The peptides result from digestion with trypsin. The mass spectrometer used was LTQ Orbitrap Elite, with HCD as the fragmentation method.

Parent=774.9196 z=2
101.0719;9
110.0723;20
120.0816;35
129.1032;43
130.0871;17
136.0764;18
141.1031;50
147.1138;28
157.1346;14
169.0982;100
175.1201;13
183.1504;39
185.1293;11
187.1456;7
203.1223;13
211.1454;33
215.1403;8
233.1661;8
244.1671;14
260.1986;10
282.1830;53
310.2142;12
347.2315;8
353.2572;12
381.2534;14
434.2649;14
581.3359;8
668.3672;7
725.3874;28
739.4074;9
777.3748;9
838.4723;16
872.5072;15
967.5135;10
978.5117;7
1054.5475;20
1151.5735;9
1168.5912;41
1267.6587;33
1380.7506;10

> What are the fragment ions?
147.1138: y1 +K, 260.1986: y2 +L, 347.2315: y3 +S, 434.2649: y4 +S, 581.3359: y5 +F, 668.3672: y6 +S, 725.3874: y7 +G, 838.4723: y8 +I, 967.5135: y9 +E, 1054.5475: y10 +S, 1168.5912: y11 +N, 1267.6587: y12 +V, 1380.7506: y13 +I, 739.4074: y14++ +P, 169.0982: b2 +AP, 282.1830: b3 +I, 381.2534: b4 +V, 129.1032: y1-H2O, 130.0871: y1-NH3, 1151.5735: y11-NH3, 141.1031: a2, 353.2572: a4, 183.1504: int(PI-CO), 211.1454: int(PI), 310.2142: int(PIV), 120.0816: imm(F)

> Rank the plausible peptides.
1. APIVNSEIGSFSSLK	99%

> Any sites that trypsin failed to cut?
No.